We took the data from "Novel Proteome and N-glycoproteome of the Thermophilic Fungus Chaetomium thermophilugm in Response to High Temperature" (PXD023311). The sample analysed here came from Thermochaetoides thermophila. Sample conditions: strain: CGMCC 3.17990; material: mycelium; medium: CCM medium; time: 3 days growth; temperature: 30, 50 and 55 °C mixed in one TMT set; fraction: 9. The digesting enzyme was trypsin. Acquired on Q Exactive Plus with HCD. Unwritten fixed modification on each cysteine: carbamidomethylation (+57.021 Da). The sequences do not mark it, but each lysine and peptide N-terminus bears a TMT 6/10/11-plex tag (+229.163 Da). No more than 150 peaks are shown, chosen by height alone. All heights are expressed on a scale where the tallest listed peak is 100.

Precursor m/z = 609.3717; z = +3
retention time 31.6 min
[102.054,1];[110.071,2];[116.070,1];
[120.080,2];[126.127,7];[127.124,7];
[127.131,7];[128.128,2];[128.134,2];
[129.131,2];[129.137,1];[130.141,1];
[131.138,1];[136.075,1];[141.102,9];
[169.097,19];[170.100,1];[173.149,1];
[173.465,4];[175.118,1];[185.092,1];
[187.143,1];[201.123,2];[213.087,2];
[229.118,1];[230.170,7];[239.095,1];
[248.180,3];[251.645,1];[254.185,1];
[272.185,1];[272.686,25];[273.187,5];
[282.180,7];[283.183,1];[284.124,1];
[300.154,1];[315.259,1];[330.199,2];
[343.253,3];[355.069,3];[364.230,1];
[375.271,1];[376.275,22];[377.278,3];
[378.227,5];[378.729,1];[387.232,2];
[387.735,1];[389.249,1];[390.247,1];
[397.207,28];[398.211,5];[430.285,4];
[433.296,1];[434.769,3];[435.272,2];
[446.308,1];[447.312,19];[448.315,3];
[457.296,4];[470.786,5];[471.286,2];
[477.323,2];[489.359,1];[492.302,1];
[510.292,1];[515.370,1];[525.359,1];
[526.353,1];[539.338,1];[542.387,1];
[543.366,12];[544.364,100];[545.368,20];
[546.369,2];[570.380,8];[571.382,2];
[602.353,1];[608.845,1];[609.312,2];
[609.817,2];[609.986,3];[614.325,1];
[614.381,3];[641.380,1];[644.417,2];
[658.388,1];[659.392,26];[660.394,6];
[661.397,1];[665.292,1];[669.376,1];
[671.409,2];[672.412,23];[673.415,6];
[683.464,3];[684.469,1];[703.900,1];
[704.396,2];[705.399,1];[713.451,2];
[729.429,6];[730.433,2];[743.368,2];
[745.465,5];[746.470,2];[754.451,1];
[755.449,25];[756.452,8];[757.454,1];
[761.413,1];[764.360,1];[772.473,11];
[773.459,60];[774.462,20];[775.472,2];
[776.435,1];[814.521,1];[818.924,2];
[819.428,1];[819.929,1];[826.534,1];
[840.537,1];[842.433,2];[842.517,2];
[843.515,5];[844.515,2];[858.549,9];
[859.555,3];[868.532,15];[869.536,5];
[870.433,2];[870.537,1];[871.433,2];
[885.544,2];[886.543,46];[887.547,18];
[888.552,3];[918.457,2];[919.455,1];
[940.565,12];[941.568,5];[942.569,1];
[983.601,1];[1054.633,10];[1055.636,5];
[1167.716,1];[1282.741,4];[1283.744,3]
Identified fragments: y1 = 376.275 | y2 = 447.312 | y3 = 544.364 | y3 2+ = 272.686 | y4 = 659.392 | y4 2+ = 330.199 | y5 = 772.473 | y6 = 843.515 | y7 = 940.565 | y7 2+ = 470.786 | b1 = 343.253 | b2 = 430.285 | b3 = 543.366 | b4 = 672.412 | b5 = 773.459 | b6 = 886.543 | b7 = 983.601 | b8 = 1054.633 | b9 = 1167.716 | b10 = 1282.741 | y3-H2O = 526.353 | y4-H2O = 641.380 | y5-NH3 2+ = 378.227 | b3-H2O = 525.359 | b5-H2O = 755.449 | b6-H2O = 868.532 | a1 = 315.259 | a3 = 515.370 | a4 = 644.417 | a5 = 745.465 | a6 = 858.549 | int. PA-CO = 141.102 | int. PA = 169.097 | int. DP-CO = 185.092 | int. SL = 201.123 | int. DP = 213.087 | int. LD = 229.118 | int. LPA = 282.180 | int. DPA = 284.124 | int. ALD = 300.154 | int. PALD = 397.207 | imm. E = 102.054 | intact tag = 230.170 | tag reporter = 126.127 | tag reporter = 127.124 | tag reporter = 127.131 | tag reporter = 128.128 | tag reporter = 128.134 | tag reporter = 129.131 | tag reporter = 129.137 | tag reporter = 130.141 | tag reporter = 131.138 | int. PA isotope = 170.100 | y3 2+ isotope = 273.187 | int. LPA isotope = 283.183 | y1 isotope = 377.278 | y5-NH3 2+ isotope = 378.729 | int. PALD isotope = 398.211 | y2 isotope = 448.315 | y7 2+ isotope = 471.286 | y3 isotope = 545.368 | y3 2nd isotope = 546.369 | y4 isotope = 660.394 | y4 2nd isotope = 661.397 | b4 isotope = 673.415 | a5 isotope = 746.470 | b5-H2O isotope = 756.452 | b5-H2O 2nd isotope = 757.454 | b5 isotope = 774.462 | b5 2nd isotope = 775.472 | y6 isotope = 844.515 | a6 isotope = 859.555 | b6-H2O isotope = 869.536 | b6-H2O 2nd isotope = 870.537 | b6 isotope = 887.547 | b6 2nd isotope = 888.552 | y7 isotope = 941.568 | y7 2nd isotope = 942.569 | b8 isotope = 1055.636 | b10 isotope = 1283.744
Candidates, best first:
  LSLETLPALDPAK (prob. 99%)
Modifications: only the fixed ones; Protein: Microbial-type PARG catalytic domain-containing protein (CTHT_0039700, G0S4C6); Residues the ladder does not order: none